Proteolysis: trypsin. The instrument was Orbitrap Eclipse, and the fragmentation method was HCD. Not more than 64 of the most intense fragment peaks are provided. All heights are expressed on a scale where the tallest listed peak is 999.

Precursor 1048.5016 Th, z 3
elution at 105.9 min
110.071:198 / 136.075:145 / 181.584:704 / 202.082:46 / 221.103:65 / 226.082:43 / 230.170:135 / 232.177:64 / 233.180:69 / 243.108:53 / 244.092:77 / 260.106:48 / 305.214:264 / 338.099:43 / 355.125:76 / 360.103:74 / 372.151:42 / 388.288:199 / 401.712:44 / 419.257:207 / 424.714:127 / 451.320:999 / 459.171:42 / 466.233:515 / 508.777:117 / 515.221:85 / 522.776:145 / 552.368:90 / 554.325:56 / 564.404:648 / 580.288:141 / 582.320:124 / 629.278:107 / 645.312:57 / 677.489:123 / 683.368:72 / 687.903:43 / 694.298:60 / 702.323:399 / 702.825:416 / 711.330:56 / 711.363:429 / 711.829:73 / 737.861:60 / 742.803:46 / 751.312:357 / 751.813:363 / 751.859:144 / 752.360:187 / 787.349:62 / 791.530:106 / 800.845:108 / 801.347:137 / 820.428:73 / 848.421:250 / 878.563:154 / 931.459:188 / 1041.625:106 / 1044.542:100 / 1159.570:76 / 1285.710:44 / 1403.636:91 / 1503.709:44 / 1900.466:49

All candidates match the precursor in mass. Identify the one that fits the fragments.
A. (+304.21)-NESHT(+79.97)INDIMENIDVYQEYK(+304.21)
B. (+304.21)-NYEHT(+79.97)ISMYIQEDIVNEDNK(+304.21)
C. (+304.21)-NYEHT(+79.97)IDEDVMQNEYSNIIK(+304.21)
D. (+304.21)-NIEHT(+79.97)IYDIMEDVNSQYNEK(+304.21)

It's C: (+304.21)-NYEHT(+79.97)IDEDVMQNEYSNIIK(+304.21).

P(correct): 0.99
What each peak is:
ion	m/z
y1	451.320
y2	564.404
b5-H3PO4^2	466.233
b3	711.363
b9-H3PO4^2 M+1	702.825
b9-H3PO4^2	702.323
b9^2 M+1	751.813
b9^2	751.312
cleaved tag	305.214
b4	848.421
b1	419.257
immonium H	110.071
b5-H3PO4	931.459
b10-H3PO4^2 M+1	752.360
y5	878.563
immonium Y	136.075
b6-H3PO4^2	522.776
b10-H3PO4^2	751.859
b7-H3PO4^2	580.288
b10^2 M+1	801.347
b4^2	424.714
b2	582.320
y3	677.489
b10^2	800.845
b7^2	629.278
y6	1041.625
y4	791.530
b6-H3PO4	1044.542
b9-H3PO4	1403.636
b5^2	515.221
internal-NE	244.092
b7-H3PO4	1159.570
internal-DED	360.103
a4	820.428
a3	683.368
a2	554.325
internal-QN	243.108
internal-MQ	260.106
internal-SN	202.082
b9-NH3^2	742.803
internal-NE-H2O	226.082
internal-QNE	372.151
internal-DEDV	459.171